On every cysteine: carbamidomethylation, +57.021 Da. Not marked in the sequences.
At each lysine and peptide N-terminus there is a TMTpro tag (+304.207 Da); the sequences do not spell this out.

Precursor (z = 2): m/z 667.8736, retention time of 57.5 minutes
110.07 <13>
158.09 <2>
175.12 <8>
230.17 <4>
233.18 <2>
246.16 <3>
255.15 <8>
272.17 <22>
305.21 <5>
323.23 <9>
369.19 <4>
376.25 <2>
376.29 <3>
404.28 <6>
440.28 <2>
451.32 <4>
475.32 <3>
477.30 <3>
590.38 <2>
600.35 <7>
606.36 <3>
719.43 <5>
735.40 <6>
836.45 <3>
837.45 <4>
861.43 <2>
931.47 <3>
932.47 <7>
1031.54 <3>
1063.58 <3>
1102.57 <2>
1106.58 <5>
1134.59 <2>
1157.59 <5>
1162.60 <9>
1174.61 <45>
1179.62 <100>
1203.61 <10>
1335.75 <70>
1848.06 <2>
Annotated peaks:
158.09  y1-NH3
175.12  y1
255.15  y2-NH3
272.17  y2
305.21  cleaved tag
369.19  y3-NH3
376.29  a1
404.28  b1
475.32  b2
600.35  y5
606.36  b3
735.40  b4
836.45  b5
931.47  y8
1063.58  b7
Peptide matches:
1. VAMETINPR, 99%
Share of listed intensity explained: 22% | Backbone bonds with an ion: 7 of 8 | Order taken from the database: I6-N7

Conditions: Sample source (organism): Rattus norvegicus. Proteins were cut into peptides with trypsin. Instrument = Q Exactive HF.